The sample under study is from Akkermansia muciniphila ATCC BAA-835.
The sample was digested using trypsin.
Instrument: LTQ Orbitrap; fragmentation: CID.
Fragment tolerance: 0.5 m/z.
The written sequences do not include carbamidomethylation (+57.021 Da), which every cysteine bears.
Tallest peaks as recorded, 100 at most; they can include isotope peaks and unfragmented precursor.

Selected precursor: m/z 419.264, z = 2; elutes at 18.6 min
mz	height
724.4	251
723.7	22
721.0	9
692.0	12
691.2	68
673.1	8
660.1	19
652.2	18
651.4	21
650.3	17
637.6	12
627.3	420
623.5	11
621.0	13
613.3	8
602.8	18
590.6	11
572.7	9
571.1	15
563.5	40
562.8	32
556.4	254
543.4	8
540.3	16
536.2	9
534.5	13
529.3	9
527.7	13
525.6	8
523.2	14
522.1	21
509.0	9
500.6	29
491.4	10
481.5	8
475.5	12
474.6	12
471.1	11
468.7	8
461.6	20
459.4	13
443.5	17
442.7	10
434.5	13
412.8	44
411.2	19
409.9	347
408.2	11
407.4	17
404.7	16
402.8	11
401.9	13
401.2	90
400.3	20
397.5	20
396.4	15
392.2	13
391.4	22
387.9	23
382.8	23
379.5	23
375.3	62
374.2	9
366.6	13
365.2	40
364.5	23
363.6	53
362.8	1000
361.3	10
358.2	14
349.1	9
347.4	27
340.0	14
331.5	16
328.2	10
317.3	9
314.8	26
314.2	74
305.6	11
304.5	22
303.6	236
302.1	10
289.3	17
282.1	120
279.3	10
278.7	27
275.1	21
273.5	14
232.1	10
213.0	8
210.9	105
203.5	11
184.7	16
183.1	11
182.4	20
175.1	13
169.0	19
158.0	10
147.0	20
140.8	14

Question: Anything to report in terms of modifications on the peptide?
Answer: No modifications to list.

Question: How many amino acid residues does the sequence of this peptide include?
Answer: It has 8 residues.

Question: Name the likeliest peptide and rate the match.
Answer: LPAPLAQK
Est. probability: 0.99

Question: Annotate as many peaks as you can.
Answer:
mz,ion
210.9,b2
275.1,y2
278.7,y5^2+
282.1,b3
314.2,y6^2+
362.8,y7^2+
409.9,parent-H2O^2+
556.4,y5
627.3,y6
691.2,b7
724.4,y7

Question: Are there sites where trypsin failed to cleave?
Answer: No missed sites.